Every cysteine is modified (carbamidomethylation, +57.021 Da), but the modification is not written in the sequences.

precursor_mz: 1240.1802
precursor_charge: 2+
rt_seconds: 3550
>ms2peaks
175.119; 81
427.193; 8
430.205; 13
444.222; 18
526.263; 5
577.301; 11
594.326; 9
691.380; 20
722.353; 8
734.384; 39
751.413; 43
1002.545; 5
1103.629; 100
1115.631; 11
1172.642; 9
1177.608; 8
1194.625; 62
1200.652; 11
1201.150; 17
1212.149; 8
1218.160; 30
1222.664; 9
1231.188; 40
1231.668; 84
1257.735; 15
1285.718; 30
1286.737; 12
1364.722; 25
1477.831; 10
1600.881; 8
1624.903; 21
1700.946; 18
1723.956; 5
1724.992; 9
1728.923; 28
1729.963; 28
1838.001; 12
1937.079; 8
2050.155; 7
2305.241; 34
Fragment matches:
y1: 175.119
y4: 444.222
y7: 751.413
y11: 1194.625
y13: 1364.722
y14: 1477.831
y15: 1624.903
y16: 1723.956
y17: 1838.001
y18: 1937.079
y19: 2050.155
y20²⁺: 1103.629
b4: 430.205
b9: 1002.545
b10: 1115.631
b11: 1172.642
b12: 1285.718
b15: 1600.881
b16: 1728.923
b22: 2305.241
y4-NH3: 427.193
y7-NH3: 734.384
y11-NH3: 1177.608
b5-NH3: 526.263
a12: 1257.735
a16: 1700.946
parent-H2O²⁺: 1231.188
parent-NH3²⁺: 1231.668
int(PPLGPD): 577.301
Sequence: GTDRLVNVFLGIPFAQPPLGPDR [99%]
Elemental formula: C114H179N31O31
Monoisotopic mass: 2478.3383 Da
Precursor mass error: +3.0 ppm
Share of listed intensity explained: 82%
Bond coverage: 14 of 22
Stretches of unproven order: G1-D3, P13-A15, P17-L19, G20-D22

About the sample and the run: The sample analysed here came from Homo sapiens. Digested with trypsin. These are HCD spectra.